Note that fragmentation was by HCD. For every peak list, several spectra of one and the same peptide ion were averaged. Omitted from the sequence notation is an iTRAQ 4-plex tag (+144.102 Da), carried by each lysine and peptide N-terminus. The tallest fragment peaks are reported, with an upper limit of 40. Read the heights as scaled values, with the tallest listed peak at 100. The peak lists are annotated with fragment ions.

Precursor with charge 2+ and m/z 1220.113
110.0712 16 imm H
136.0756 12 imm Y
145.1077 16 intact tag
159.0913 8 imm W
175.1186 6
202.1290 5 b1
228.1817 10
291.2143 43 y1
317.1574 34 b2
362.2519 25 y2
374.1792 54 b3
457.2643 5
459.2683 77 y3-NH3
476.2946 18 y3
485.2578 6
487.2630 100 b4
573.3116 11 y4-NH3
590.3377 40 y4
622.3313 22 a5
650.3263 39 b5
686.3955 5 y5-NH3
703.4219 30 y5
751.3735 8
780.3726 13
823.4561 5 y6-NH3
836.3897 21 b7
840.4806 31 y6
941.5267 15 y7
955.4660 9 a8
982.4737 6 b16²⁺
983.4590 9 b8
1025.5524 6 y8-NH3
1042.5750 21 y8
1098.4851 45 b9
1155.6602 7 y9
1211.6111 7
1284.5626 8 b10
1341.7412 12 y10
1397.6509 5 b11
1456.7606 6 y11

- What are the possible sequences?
  GDGLYEGFDWLTTHLNNAK
Assignment confidence: 99%